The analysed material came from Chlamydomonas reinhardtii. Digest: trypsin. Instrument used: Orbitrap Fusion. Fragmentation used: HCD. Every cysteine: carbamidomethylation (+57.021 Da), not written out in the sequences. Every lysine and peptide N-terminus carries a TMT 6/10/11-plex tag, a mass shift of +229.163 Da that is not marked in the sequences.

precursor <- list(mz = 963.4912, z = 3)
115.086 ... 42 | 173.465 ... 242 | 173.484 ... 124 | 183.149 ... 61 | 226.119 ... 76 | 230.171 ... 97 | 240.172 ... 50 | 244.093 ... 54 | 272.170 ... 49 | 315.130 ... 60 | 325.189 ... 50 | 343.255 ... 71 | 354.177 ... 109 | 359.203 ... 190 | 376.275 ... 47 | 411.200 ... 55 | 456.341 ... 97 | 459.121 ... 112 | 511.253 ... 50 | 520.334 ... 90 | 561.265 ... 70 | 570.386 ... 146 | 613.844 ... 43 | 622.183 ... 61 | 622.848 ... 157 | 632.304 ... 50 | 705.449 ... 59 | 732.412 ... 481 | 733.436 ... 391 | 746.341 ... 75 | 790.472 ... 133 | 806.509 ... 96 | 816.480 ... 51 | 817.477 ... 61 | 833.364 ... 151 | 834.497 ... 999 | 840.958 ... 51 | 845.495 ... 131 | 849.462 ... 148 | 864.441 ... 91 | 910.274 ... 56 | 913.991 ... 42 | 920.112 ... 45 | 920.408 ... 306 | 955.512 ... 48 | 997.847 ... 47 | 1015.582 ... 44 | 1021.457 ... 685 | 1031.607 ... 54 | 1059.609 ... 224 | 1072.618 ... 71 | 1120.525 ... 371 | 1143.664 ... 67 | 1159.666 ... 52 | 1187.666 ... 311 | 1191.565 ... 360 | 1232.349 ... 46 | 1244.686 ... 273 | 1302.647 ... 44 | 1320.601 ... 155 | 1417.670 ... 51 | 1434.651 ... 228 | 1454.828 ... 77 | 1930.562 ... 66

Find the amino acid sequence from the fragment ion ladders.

The precursor ion (m/z 963.4912, charge 3+) has a neutral mass of 2887.452 Da.

y ladder, read from the C-terminal end, beginning with water plus a proton (19.018):
y2 272.170: +253.152 = a mass that would fit P + R
y3 359.203: +87.033 = S
y5 561.265: +202.062 = a mass that would fit A + M, or D + S
y6 632.304: +71.039 = A
y7 746.341: +114.037 = N
y8 833.364: +87.023 = S
y9 920.408: +87.044 = S
y10 1021.457: +101.049 = T
y11 1120.525: +99.068 = V
y12 1191.565: +71.040 = A
y13 1320.601: +129.036 = E
y14 1434.651: +114.050 = N
Mass difference, last y ion to MH+: 1453.81 = a gap, left open

b ions in order from the N-terminus, measured from a proton (1.007):
b1 343.255: +342.248 = L/I with the terminal +229.16
b2 456.341: +113.086 = L/I
b3 570.386: +114.045 = N
b4 733.436: +163.050 = Y
b5 834.497: +101.061 = T
b7 1059.609: +225.112 = a mass that would fit P + Q
b8 1187.666: +128.057 = Q
b9 1244.686: +57.020 = G
b11 1454.828: +210.142 = a mass that would fit L/I + P

Together the steps give LLNYT(225.112 Da)QG(210.142 Da)NEAVTSSNA(202.062 Da)S(253.152 Da), with each open stretch written as its mass. Read L as L or I.

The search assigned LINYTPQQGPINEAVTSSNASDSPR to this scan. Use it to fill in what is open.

225.112 Da is PQ, whose residues add up to 225.111.
210.142 Da is PI, whose residues add up to 210.137.
202.062 Da is SD, whose residues add up to 202.059.
253.152 Da is PR, whose residues add up to 253.154.
Whole peptide: calculated 2887.451 Da, measured 2887.452.

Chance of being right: 0.99
Labelled peaks: 272.170 (y2) | 359.203 (y3) | 561.265 (y5) | 632.304 (y6) | 746.341 (y7) | 833.364 (y8) | 920.408 (y9) | 1021.457 (y10) | 1120.525 (y11) | 1191.565 (y12) | 1320.601 (y13) | 1434.651 (y14) | 343.255 (b1) | 456.341 (b2) | 570.386 (b3) | 733.436 (b4) | 834.497 (b5) | 1059.609 (b7) | 1187.666 (b8) | 1244.686 (b9) | 1454.828 (b11) | 816.480 (b5-H2O) | 817.477 (b5-NH3) | 705.449 (a4) | 1031.607 (a7) | 1159.666 (a8) | 226.119 (internal-PQ) | 244.093 (internal-NE) | 315.130 (internal-NEA) | 325.189 (internal-PIN) | 354.177 (internal-PQQ) | 411.200 (internal-PQQG) | 230.171 (whole tag)